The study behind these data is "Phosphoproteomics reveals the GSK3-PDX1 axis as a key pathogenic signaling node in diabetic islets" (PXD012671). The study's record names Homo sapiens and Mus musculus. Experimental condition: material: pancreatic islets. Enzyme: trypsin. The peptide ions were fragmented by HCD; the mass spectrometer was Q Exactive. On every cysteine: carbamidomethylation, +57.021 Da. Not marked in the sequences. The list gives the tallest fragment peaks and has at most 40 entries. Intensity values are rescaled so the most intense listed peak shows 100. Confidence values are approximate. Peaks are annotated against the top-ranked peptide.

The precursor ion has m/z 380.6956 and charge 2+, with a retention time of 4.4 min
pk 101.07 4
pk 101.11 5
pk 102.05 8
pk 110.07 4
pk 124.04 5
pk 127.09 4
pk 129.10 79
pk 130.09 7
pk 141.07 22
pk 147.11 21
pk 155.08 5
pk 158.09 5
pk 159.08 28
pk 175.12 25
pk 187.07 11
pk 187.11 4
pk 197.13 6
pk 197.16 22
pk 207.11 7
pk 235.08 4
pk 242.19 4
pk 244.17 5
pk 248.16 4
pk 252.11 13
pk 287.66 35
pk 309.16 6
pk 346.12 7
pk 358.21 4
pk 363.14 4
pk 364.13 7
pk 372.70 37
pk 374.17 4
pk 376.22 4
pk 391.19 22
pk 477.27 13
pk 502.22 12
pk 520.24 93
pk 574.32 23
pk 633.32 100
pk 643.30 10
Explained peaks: 101.07 -> immonium Q; 101.11 -> immonium K; 102.05 -> immonium E; 129.10 -> y1-H2O; 130.09 -> y1-NH3; 147.11 -> y1; 159.08 -> a2; 187.07 -> b2; 248.16 -> y2; 287.66 -> y5++; 358.21 -> y3-H2O; 376.22 -> y3; 477.27 -> y4; 574.32 -> y5
What it could be:
* GEPTQTK (prob. 98%)
Modifications: none
Molecular formula: C31H53N9O13
Theoretical neutral mass: 759.3763 Da
Intensity explained: 36%
Bonds covered: 5 of 6
Protein's organism: Homo sapiens
Observed mass: 759.377 Da